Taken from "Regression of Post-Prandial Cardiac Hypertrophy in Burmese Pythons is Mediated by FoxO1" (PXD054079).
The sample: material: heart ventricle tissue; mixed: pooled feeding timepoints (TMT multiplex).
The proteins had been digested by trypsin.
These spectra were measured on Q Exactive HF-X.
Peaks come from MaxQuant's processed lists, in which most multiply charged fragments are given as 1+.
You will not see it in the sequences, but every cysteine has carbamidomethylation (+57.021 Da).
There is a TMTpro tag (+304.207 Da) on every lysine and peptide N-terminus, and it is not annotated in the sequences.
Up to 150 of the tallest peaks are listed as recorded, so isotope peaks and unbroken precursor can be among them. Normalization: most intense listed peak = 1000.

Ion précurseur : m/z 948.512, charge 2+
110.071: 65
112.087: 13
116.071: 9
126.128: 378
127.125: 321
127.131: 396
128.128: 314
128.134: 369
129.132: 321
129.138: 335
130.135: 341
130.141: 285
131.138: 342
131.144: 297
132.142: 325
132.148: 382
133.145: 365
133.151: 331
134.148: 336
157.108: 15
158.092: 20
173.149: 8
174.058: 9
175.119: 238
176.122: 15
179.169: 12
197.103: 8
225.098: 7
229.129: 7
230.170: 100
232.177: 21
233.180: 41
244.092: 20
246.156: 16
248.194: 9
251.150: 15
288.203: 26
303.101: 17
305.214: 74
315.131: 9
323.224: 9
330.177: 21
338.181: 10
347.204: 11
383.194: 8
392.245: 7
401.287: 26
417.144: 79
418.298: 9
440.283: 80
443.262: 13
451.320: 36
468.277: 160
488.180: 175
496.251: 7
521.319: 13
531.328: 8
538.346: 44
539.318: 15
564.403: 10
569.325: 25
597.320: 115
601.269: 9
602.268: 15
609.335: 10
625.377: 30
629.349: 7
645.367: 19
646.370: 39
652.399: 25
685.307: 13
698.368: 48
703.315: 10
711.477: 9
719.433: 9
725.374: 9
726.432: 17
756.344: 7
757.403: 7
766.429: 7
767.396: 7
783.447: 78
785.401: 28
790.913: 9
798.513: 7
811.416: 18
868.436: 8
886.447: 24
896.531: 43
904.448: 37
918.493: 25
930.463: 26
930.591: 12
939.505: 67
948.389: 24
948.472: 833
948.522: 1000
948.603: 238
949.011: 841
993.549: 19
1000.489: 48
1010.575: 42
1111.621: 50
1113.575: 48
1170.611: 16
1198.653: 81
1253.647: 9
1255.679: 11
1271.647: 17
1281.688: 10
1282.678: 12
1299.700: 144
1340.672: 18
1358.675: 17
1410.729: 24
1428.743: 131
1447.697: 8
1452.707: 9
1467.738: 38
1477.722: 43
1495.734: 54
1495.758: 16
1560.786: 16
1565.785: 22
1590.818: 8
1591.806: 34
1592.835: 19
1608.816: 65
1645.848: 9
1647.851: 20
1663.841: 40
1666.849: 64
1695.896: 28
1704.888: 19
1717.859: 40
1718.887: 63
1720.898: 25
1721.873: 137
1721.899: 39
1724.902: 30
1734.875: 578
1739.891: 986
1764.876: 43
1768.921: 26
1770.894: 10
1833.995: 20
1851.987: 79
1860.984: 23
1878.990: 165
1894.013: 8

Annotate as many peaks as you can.
110.071 H immonium
112.087 R-NH3 immonium
126.128 reporter ion
127.125 reporter ion
127.131 reporter ion
128.128 reporter ion
128.134 reporter ion
129.132 reporter ion
129.138 reporter ion
130.135 reporter ion
130.141 reporter ion
131.138 reporter ion
131.144 reporter ion
132.142 reporter ion
132.148 reporter ion
133.145 reporter ion
133.151 reporter ion
134.148 reporter ion
157.108 y1-H2O
158.092 y1-NH3
175.119 y1
176.122 y1 iso1
288.203 y2
305.214 cleaved tag
338.181 int. SHL
401.287 y3
440.283 a1
468.277 b1
521.319 y4-NH3
538.346 y4
569.325 a2
597.320 b2
625.377 y5
698.368 b3
726.432 y6
757.403 a4
767.396 b4-H2O
783.447 y7
785.401 b4
868.436 b5-H2O
886.447 b5
896.531 y8
939.505 precursor-H2O++
993.549 y9-NH3
1000.489 b6
1010.575 y9
1111.621 y10
1113.575 b7
1198.653 y11
1271.647 b9
1281.688 y12-H2O
1282.678 y12-NH3
1299.700 y12
1340.672 b10-H2O
1358.675 b10
1410.729 y13-H2O
1428.743 y13
1467.738 a11
1477.722 b11-H2O
1495.734 b11
1590.818 b12-H2O
1608.816 b12
1704.888 b13-NH3
1721.899 b13

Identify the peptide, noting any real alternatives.
YETSTNLGTSHLLR
ID confidence: confident, 99%
Lower-ranked matches: n/a

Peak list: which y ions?
y1, y2, y3, y4, y5, y6, y7, y8, y9, y10, y11, y12 and y13.